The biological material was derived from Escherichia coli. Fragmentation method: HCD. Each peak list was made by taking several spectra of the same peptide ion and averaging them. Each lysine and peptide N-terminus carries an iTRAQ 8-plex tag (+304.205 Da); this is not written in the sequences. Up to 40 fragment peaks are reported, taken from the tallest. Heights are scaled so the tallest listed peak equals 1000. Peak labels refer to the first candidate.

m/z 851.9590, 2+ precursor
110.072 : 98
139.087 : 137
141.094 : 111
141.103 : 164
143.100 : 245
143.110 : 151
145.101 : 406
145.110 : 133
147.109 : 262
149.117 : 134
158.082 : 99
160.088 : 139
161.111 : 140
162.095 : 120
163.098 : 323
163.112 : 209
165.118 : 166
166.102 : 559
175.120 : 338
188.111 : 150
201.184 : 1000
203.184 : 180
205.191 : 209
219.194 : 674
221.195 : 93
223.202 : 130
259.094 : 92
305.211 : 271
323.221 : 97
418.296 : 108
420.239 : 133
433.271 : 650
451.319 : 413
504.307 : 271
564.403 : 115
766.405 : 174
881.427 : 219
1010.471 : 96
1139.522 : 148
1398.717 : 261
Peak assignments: 451.319 -> y1 +K; 564.403 -> y2 +L; 433.271 -> b1 +Q; 504.307 -> b2 +A; 766.405 -> b4 +FD; 881.427 -> b5 +D; 1010.471 -> b6 +E; 1139.522 -> b7 +E; 305.211 -> cleaved tag
Proposed sequence: QAFDDEELK
Assignment confidence: 0.99
PTMs: only the fixed ones; Chemical formula: C61[13C]14H119N17[15N]2O25; Calculated monoisotopic mass: 1701.9035 Da; Bonds covered: 7 of 8; Source protein: Threonine synthase (thrC, P00934)